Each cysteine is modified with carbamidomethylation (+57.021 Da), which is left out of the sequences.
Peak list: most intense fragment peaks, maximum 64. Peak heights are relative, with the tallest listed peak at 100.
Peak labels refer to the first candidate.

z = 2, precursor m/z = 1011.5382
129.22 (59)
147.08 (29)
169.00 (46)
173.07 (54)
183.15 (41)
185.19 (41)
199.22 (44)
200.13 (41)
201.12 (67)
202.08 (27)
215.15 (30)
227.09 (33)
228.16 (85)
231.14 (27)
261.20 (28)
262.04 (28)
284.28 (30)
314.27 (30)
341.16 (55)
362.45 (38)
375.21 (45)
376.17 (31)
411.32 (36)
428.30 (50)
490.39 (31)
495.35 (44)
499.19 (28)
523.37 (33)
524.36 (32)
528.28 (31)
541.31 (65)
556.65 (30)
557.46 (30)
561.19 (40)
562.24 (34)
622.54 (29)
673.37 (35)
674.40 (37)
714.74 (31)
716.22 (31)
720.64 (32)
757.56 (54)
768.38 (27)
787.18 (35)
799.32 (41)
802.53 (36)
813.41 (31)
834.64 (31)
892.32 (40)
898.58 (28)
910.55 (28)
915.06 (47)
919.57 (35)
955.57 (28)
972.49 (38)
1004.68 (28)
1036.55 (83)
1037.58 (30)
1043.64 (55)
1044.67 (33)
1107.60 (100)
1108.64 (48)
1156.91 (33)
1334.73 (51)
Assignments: y1 +K at 147.08 | y5 at 561.19 | y6 +I at 674.40 | y10 at 1036.55 | y11 +A at 1107.60 | y13 +NI at 1334.73 | b2 +SL at 201.12 | b3 +L at 314.27 | b4 +N at 428.30 | b5 +I at 541.31 | b7 +FN at 802.53 | b10 +IAG at 1043.64 | b2-H2O at 183.15 | b5-H2O at 523.37 | b8-NH3 at 898.58 | a2 at 173.07 | y4 or y9(2+) at 490.39 | y10+i at 1037.58 | b10+i at 1044.67 | y11+i at 1108.64
Peptide: SLLNIFNIAGSAM[Oxidation]IAQSQK, probability 0.99
Chemical formula: C88H148N24O28S
Mass error: +0.1 ppm
Intensity explained: 37%
Source protein: Flagellar basal-body rod protein FlgC (flgC, P57420)
Location: 2-20
Observed mass: 2021.062 Da
Residues whose order the peaks leave open: S1-L2, S11-M13, A15-Q18

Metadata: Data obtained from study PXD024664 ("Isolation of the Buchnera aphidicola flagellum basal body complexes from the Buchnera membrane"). The material is from Buchnera aphidicola str. APS (Acyrthosiphon pisum). Sample details: strain: APS (symbiont of Acyrthosiphon pisum); material: Buchnera cells isolated from pea aphids; host: Acyrthosiphon pisum line LSR1, 4th instar. Proteins were proteolysed with trypsin. Instrument: Orbitrap Fusion. Fragments were measured at unit resolution, so match them within 0.5 m/z.